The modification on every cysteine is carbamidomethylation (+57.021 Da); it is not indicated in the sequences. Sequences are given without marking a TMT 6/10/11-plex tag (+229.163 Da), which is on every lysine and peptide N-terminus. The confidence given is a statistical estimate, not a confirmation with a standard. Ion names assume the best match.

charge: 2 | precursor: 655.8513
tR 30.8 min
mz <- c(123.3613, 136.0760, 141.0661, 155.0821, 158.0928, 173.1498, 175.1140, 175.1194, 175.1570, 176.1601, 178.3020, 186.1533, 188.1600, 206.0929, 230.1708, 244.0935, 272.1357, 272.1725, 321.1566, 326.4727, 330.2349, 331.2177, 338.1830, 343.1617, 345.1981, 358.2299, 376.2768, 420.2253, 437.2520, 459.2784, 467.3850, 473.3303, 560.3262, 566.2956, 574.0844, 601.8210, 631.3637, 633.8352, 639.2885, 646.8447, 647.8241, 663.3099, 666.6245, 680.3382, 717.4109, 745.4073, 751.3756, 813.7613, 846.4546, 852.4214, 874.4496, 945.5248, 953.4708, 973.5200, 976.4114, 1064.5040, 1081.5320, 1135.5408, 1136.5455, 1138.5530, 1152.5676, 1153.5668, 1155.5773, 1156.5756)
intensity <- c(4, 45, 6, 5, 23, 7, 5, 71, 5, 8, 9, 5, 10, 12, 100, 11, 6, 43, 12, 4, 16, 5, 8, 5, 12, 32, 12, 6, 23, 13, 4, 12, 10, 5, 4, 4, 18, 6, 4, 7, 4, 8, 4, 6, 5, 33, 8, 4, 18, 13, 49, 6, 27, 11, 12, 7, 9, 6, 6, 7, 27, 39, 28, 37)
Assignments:
- 136.0760: immonium Y
- 158.0928: y1-NH3
- 175.1194: y1
- 230.1708: intact tag
- 244.0935: internal-NE
- 321.1566: y2-NH3
- 330.2349: a1
- 338.1830: y2
- 343.1617: internal-NEV
- 358.2299: b1
- 420.2253: y3-NH3
- 437.2520: y3
- 459.2784: b2
- 560.3262: b3
- 566.2956: y4
- 631.3637: b4
- 646.8447: prec-H2O²⁺
- 663.3099: y5-NH3
- 680.3382: y5
- 717.4109: a5
- 745.4073: b5
- 751.3756: y6
- 846.4546: a6
- 852.4214: y7
- 874.4496: b6
- 945.5248: a7
- 953.4708: y8
- 973.5200: b7
Likeliest peptide: QTTANEVYR
Confidence in the match: secure, 99%
Could also be: none close
Formula: C53[13C]4H92N15[15N]O19; Calculated monoisotopic mass: 1309.6829 Da; Explained intensity: 60%; Backbone bonds with an ion: 8 of 8; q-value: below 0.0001; Protein: Protein piccolo (Pclo, Q9QYX7); Species: Mus musculus; Measured neutral mass: 1309.688 Da; Order taken from the database: none

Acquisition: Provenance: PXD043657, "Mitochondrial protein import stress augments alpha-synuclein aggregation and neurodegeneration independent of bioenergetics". The analysed material came from Mus musculus. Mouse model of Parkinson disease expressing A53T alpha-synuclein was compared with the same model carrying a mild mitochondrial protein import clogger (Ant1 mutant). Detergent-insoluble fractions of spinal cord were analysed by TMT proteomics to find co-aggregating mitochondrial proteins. Sample details: material: spinal cord, Triton X-100 insoluble fraction; extract: 0.5% Triton X-100 insoluble fraction. Protein cleavage by trypsin. The instrument was Orbitrap Fusion Lumos.